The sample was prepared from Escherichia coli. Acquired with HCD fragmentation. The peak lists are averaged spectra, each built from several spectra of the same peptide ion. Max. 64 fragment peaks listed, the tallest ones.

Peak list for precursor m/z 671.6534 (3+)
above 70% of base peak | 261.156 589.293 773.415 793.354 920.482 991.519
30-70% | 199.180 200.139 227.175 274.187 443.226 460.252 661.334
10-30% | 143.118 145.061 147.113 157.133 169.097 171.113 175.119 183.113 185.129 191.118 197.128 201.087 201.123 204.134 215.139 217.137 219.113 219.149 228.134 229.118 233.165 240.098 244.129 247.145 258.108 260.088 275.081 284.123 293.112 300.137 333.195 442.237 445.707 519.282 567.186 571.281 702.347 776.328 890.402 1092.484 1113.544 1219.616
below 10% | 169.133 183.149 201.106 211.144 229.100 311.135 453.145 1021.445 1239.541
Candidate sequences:
#1 LLYEC[+57.0215]N[+0.9840]PMAFLAEQAGGK | very high
Mods: carbamidomethylation on C5 and deamidation on N6
Molecular formula: C89H137N21O28S2
Monoisotopic mass: 2011.9383 Da
Matched intensity: 53%
Backbone bonds with an ion: 11 of 17
From protein: Fructose-1,6-bisphosphatase class 1 (fbp, P0A993)
Position in protein: 272-289
Taxon: Escherichia coli
Residues whose order the peaks leave open: Y3-E4, C5-N6, P7-M8, L11-A12, Q14-A15
Assigned peaks:
y(1) 147.113
internal-LA-28 157.133
internal-LA 185.129
internal-AF-28 191.118
a(2) 199.180
internal-AE 201.087
internal-PM-28 201.106
y(2) 204.134
internal-AF 219.113
b(2) 227.175
internal-PM 229.100
internal-EQ-18 240.098
y(3)-17 244.129
internal-EQ 258.108
y(3) 261.156
internal-YE 293.112
internal-PMA 300.137
y(5)-17 443.226
internal-YEC[+57.0215] 453.145
y(5) 460.252
b(4) 519.282
y(6)-18 571.281
y(6) 589.293
y(8) 773.415
b(6)-18 776.328
y(9) 920.482
y(10) 991.519
y(12) 1219.616